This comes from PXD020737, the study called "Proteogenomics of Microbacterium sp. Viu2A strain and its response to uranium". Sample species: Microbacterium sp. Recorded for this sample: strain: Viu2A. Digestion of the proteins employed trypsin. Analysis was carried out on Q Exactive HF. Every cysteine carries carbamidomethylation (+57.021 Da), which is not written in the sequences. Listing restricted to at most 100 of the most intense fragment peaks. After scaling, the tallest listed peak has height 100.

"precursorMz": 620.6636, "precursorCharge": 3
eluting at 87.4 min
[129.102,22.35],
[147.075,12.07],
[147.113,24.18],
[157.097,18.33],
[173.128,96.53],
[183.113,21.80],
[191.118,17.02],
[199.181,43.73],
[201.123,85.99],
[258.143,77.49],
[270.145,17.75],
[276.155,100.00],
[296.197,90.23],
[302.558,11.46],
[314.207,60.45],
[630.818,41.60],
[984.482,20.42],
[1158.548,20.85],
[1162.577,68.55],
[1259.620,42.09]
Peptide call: LSILSSPPELREFDEK
Confidence in the match: probable, 90%
Could also be: nothing close
Modified residues: none | Calculated mass: 1858.9676 Da | Mass error: +0.7 ppm | Matched intensity: 77% | Bond coverage: 6 of 15 | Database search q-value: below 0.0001 | Observed mass: 1858.969 Da | Residues whose order the peaks leave open: L1-S2, L4-S6, P8-D14
Fragment assignments: y1 = 147.113; y2 = 276.155; y9 = 1162.577; y10 = 1259.620; b2 = 201.123; b3 = 314.207; y1-H2O = 129.102; y2-H2O = 258.143; b2-H2O = 183.113; b3-H2O = 296.197; a2 = 173.128